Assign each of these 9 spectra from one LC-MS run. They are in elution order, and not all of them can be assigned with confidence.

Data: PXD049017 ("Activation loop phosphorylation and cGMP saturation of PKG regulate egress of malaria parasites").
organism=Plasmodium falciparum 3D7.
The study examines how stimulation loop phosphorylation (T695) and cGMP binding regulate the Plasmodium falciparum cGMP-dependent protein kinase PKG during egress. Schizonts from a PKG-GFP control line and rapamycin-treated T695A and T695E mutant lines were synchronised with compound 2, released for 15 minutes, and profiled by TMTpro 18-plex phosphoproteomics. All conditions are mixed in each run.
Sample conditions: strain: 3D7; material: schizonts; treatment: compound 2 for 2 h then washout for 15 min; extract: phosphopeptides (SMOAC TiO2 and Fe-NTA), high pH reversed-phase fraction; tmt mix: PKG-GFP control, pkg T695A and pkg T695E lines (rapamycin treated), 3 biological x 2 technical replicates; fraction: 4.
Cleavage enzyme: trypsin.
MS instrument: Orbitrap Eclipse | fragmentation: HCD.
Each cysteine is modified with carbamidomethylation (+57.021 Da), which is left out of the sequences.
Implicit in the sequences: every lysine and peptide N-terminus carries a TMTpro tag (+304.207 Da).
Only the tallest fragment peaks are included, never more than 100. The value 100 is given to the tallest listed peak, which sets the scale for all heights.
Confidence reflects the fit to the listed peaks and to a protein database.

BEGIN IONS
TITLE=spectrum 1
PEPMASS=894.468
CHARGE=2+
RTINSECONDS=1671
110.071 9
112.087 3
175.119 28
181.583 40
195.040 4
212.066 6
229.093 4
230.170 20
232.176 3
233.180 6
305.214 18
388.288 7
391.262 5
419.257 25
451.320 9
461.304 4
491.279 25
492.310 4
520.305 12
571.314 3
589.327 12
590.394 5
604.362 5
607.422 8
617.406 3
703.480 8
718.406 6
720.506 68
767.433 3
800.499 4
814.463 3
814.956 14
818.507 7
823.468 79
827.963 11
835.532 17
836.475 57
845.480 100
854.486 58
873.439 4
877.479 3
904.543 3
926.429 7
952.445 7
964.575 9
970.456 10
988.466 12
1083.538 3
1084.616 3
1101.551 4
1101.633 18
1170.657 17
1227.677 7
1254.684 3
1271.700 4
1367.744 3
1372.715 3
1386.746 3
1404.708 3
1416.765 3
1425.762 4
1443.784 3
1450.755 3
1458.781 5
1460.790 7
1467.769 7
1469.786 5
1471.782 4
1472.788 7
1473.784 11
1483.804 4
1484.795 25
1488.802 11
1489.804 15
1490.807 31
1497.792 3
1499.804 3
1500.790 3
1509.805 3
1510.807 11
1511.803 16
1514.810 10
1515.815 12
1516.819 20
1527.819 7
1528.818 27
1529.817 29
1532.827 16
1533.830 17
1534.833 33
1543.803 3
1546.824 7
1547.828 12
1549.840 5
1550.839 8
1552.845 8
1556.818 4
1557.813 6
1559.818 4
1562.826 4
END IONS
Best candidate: NTS(ph)HEDIKR
Confidence in the match: 99%
Fragment matches:
y1: 175.119
y2: 607.422
y3: 720.506
y4: 835.532
y5: 964.575
y6: 1101.633
b1: 419.257
b2: 520.305
y2-17: 590.394
y3-17: 703.480
y4-17: 818.507
y6-17: 1084.616
y7-98: 1170.657
y8-98: 1271.700
b3-98: 589.327
b6-98: 970.456
b7-98: 1083.538
a1: 391.262
a2: 492.310
precursor-98(2+): 845.480
immonium H: 110.071
immonium R-17: 112.087
whole tag: 305.214

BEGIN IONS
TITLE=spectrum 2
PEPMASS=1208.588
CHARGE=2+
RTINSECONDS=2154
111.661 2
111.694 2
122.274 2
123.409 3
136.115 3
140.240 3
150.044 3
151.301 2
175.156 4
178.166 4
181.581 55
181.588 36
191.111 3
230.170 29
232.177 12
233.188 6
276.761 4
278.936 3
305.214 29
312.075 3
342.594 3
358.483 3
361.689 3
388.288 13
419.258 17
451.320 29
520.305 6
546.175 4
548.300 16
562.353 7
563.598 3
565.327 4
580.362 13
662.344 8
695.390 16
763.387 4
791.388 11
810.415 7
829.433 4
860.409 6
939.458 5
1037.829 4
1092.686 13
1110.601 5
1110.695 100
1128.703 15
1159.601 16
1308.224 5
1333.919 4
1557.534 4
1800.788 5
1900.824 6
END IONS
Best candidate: NENES(ph)SKEDDEK
Confidence in the match: 75%
Not ruled out: NENESS(ph)KEDDEK, probability 20%
The site of the modification is ambiguous.
Fragment matches for the leading candidate:
y1: 451.320
y2: 580.362
y3: 695.390
y4: 810.415
y5: 939.458
b1: 419.258
b2: 548.300
b3: 662.344
b4: 791.388
y2-18: 562.353
b5-98: 860.409
a2: 520.305
a4: 763.387
precursor-98(2+): 1159.601
whole tag: 305.214

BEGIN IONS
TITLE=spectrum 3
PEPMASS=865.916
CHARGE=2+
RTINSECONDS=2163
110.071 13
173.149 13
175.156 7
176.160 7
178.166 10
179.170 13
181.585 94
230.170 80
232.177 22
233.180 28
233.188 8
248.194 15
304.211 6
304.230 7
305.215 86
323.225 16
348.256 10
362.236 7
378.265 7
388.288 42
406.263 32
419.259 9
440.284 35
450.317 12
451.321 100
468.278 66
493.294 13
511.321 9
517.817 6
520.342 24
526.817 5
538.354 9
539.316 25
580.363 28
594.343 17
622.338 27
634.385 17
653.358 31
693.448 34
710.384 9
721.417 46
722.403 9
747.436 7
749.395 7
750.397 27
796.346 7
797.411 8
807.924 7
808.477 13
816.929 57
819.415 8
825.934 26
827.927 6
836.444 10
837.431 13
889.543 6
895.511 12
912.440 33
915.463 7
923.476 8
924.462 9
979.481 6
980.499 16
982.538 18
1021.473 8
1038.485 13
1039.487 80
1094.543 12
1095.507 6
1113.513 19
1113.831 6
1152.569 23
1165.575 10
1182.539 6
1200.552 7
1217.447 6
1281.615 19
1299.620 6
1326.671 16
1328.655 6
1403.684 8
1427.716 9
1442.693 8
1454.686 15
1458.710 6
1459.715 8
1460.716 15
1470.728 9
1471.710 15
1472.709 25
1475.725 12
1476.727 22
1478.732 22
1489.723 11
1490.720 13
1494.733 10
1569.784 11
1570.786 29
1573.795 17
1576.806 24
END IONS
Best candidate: YANGSDSNS(ph)K
Confidence in the match: 90%
Not ruled out: YANGSDS(ph)NSK, probability 10%
The site of the modification is ambiguous.
Fragment matches for the leading candidate:
y1: 451.321
b1: 468.278
b2: 539.316
b3: 653.358
b4: 710.384
b5: 797.411
b6: 912.440
b8: 1113.513
y2-98: 520.342
y3-98: 634.385
y4-98: 721.417
y5-98: 836.444
y6-98: 923.476
y7-98: 980.499
y8-98: 1094.543
y9-98: 1165.575
b8-18: 1095.507
b9-98: 1182.539
a1: 440.284
a2: 511.321
precursor-98(2+): 816.929
whole tag: 305.215
Likely also present: TSEQSSDIEK, charge 2, m/z 866.47; its peaks: b2 493.294, y2 580.363, b3 622.338, y3 693.448, b4 750.397, y4 808.477, b5 837.431, y5 895.511, b6 924.462, y6 982.538, b7 1039.487, b8 1152.569, b9 1281.615, y9 1326.671

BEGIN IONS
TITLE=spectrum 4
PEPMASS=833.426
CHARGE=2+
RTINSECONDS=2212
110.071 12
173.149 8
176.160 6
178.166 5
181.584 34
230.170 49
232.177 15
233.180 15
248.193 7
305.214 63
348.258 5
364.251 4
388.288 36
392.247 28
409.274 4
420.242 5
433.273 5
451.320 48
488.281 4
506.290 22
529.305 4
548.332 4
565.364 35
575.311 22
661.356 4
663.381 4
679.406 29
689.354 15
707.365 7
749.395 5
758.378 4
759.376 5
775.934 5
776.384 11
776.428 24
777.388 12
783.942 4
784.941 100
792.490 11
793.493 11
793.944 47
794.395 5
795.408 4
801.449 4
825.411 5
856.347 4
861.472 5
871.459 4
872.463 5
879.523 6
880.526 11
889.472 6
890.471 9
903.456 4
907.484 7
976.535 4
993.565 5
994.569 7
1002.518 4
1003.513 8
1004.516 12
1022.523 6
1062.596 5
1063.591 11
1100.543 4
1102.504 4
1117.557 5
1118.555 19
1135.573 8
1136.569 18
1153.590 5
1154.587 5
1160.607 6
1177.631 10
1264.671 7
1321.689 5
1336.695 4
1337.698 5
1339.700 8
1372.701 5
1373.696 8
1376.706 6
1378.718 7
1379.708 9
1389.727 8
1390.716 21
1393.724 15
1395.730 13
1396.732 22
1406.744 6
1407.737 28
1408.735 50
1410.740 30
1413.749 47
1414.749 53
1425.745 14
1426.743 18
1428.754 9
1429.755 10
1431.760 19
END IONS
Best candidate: SNS(ph)NSLNNK
Confidence in the match: 99%
Fragment matches:
y1: 451.320
y2: 565.364
y3: 679.406
y4: 792.490
y5: 879.523
y6: 993.565
b1: 392.247
b2: 506.290
y2-17: 548.332
y6-17: 976.535
y7-98: 1062.596
b2-18: 488.281
b3-98: 575.311
b4-98: 689.354
b5-98: 776.384
b5-18: 856.347
b6-98: 889.472
b7-98: 1003.513
b8-98: 1117.557
a1: 364.251
whole tag: 305.214
y4 M+1: 793.493

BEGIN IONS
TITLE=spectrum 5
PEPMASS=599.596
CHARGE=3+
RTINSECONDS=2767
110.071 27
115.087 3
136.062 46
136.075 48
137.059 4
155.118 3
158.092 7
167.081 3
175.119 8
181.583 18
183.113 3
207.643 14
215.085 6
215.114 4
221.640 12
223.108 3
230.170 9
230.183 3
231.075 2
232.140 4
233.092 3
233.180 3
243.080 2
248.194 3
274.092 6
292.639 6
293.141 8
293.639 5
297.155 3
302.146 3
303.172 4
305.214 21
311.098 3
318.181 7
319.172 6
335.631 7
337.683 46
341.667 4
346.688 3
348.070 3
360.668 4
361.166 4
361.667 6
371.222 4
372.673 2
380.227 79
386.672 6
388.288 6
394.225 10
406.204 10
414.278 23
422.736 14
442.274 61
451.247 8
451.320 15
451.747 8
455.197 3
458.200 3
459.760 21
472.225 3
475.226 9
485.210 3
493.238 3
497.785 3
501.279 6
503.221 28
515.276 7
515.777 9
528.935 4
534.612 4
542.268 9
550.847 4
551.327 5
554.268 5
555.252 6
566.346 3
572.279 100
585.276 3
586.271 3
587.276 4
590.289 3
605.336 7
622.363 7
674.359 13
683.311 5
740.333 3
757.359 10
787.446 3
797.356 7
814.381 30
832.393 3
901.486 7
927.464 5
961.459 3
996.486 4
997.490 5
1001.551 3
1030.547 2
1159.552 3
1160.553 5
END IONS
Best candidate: HYS(ph)LGGQPS(ph)SSGR
Confidence in the match: 95%
Fragment matches:
y1: 175.119
y2: 232.140
y3: 319.172
y4: 406.204
y6(2+): 335.631
b1: 442.274
b1(2+): 221.640
b2: 605.336
b2(2+): 303.172
b3(2+): 386.672
y1-17: 158.092
y2-17: 215.114
y3-17: 302.146
y5-98: 475.226
y6-98: 572.279
y8-98: 757.359
y9-98: 814.381
y10-98: 927.464
b3-98: 674.359
b3-98(2+): 337.683
b4-98: 787.446
b4-98(2+): 394.225
b5-98(2+): 422.736
b6-98: 901.486
b6-98(2+): 451.247
b7-98(2+): 515.276
a1: 414.278
immonium H: 110.071
immonium Y: 136.075
whole tag: 305.214
b6-98(2+) M+1: 451.747
b7-98(2+) M+1: 515.777

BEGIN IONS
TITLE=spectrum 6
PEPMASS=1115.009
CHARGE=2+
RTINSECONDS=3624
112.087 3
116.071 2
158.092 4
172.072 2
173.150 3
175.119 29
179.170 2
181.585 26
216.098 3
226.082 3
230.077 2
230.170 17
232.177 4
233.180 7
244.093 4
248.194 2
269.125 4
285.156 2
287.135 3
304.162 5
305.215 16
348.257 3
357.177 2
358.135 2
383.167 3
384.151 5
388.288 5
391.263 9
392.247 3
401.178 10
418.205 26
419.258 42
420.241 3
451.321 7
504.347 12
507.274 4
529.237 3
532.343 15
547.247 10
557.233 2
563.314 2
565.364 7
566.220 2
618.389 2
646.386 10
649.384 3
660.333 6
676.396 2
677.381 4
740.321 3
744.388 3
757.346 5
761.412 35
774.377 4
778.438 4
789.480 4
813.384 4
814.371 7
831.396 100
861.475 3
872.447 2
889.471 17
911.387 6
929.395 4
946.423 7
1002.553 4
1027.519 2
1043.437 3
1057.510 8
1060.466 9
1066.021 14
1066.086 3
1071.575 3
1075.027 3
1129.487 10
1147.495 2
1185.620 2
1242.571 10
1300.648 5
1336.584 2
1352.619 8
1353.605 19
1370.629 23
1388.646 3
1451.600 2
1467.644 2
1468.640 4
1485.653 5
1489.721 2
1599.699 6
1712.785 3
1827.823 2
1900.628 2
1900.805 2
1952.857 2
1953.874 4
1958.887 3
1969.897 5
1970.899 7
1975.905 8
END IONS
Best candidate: NINDQIS(ph)NDGNIENER
Confidence in the match: 99%
Fragment matches:
y1: 175.119
y2: 304.162
y3: 418.205
y4: 547.247
y5: 660.333
y6: 774.377
y7: 831.396
y8: 946.423
y9: 1060.466
b1: 419.258
b2: 532.343
b3: 646.386
b4: 761.412
b5: 889.471
b6: 1002.553
y1-17: 158.092
y2-17: 287.135
y3-17: 401.178
y4-18: 529.237
y6-17: 757.346
y7-18: 813.384
y7-17: 814.371
y8-17: 929.395
y9-17: 1043.437
y10-98: 1129.487
y11-98: 1242.571
y12-98: 1370.629
y13-98: 1485.653
y14-98: 1599.699
y15-98: 1712.785
b4-17: 744.388
b5-17: 872.447
b7-98: 1071.575
b8-98: 1185.620
b9-98: 1300.648
a1: 391.263
a2: 504.347
a3: 618.389
a5: 861.475
precursor-98(2+): 1066.021
int(GN): 172.072
int(DQ-28): 216.098
int(ND): 230.077
int(DQ): 244.093
int(GNI): 285.156
int(DQI): 357.177
int(NDQ): 358.135
immonium R-17: 112.087
whole tag: 305.215

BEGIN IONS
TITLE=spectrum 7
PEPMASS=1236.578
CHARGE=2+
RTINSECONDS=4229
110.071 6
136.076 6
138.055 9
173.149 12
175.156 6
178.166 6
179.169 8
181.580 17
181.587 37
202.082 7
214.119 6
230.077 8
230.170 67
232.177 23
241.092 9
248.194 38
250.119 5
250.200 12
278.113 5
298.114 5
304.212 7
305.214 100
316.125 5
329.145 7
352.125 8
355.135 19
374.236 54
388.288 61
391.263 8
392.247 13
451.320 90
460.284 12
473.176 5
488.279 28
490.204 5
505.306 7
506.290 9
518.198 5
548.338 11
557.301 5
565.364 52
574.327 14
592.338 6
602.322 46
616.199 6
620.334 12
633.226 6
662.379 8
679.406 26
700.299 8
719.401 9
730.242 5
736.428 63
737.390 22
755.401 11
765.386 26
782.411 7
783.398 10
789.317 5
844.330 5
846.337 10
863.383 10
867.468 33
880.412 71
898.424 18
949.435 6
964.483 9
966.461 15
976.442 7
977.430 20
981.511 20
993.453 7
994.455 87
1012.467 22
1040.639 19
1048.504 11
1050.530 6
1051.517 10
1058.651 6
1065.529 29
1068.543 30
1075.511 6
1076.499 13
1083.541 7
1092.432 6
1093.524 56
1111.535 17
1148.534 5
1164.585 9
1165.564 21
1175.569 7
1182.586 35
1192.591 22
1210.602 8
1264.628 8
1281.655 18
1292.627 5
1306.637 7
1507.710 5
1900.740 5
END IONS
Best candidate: S(ph)NNYDNVVNSNMGNNK
Confidence in the match: 99%
Fragment matches:
y1: 451.320
y2: 565.364
y3: 679.406
y4: 736.428
y5: 867.468
y6: 981.511
y7: 1068.543
y8: 1182.586
y9: 1281.655
b3: 700.299
b6: 1092.432
y2-17: 548.338
y3-17: 662.379
y4-17: 719.401
y6-17: 964.483
y7-18: 1050.530
y7-17: 1051.517
y8-18: 1164.585
y8-17: 1165.564
y9-17: 1264.628
b2-98: 488.279
b3-98: 602.322
b4-98: 765.386
b4-17: 846.337
b5-98: 880.412
b6-98: 994.455
b7-98: 1093.524
b8-98: 1192.591
b9-98: 1306.637
b11-98: 1507.710
int(NS): 202.082
int(NV): 214.119
int(DN): 230.077
int(NY-28): 250.119
int(NY): 278.113
int(NSN-18): 298.114
int(NSN): 316.125
int(DNV): 329.145
immonium Y: 136.076
whole tag: 305.214

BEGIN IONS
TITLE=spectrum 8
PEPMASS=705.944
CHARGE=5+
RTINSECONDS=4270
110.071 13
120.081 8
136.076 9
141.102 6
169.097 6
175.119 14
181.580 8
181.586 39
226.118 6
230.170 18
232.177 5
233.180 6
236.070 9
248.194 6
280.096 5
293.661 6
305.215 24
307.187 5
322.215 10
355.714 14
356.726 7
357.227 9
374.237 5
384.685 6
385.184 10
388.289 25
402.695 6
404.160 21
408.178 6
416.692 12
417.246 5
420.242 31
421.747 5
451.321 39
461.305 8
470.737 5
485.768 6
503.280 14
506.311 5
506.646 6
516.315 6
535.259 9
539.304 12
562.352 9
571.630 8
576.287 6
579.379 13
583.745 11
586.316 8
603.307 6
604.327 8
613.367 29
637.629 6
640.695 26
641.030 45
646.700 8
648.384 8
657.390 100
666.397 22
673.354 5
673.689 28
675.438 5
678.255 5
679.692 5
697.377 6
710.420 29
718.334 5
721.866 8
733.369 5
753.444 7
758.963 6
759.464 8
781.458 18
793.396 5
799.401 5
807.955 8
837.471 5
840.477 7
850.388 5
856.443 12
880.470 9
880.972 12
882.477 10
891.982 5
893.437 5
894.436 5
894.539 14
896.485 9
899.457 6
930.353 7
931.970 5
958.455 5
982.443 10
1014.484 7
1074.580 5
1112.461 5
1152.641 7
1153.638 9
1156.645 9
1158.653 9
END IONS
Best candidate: S(ph)ETEEDLDLERDEDKHDAPPVIER
Confidence in the match: 80%
Not ruled out: SET(ph)EEDLDLERDEDKHDAPPVIER, probability 10%
The site of the modification is ambiguous.
Fragment matches for the leading candidate:
y1: 175.119
y3: 417.246
y4: 516.315
y5: 613.367
y5(2+): 307.187
y6: 710.420
y6(2+): 355.714
y7: 781.458
y8: 896.485
b2-98: 503.280
b3-98: 604.327
b4-98: 733.369
immonium H: 110.071
whole tag: 305.215

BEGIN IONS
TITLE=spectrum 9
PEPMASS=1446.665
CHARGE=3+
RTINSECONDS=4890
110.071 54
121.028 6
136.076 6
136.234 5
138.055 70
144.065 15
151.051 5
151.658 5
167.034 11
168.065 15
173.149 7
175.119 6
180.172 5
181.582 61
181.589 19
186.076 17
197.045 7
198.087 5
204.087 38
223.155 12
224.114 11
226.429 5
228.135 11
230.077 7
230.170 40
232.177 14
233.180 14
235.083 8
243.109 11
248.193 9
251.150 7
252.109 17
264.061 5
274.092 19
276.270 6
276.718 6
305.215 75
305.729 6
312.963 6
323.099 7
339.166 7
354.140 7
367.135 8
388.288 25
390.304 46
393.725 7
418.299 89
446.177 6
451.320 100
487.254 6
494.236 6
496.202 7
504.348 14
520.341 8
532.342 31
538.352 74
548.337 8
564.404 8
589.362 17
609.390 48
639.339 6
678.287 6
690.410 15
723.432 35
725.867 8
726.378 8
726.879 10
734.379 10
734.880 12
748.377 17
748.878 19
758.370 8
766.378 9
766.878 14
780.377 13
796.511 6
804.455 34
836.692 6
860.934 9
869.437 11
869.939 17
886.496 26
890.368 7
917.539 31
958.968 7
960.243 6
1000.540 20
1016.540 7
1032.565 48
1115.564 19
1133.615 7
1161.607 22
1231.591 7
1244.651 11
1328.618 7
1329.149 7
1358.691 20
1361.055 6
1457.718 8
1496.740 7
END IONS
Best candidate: INGTNIDEM(ox)NHIENQLNS(ph)SNNQLNDDNYNASK
Confidence in the match: 50%
Not ruled out: INGTNIDEM(ox)NHIENQLNSS(ph)NNQLNDDNYNASK, probability 45%
The site of the modification is ambiguous.
Fragment matches for the leading candidate:
y1: 451.320
y2: 538.352
y3: 609.390
y4: 723.432
y5: 886.496
y6: 1000.540
y7: 1115.564
y10: 1457.718
b1: 418.299
b2: 532.342
b3: 589.362
b4: 690.410
b5: 804.455
b6: 917.539
b7: 1032.565
b8: 1161.607
b11(2+): 780.377
y2-18: 520.341
b9-64: 1244.651
b10-64: 1358.691
a1: 390.304
a2: 504.348
a8: 1133.615
int(HI-28): 223.155
int(NH-28): 224.114
int(NI): 228.135
int(ND): 230.077
int(NQ): 243.109
int(HI): 251.150
int(NH): 252.109
int(NHIE): 494.236
immonium H: 110.071
immonium Y: 136.076
whole tag: 305.215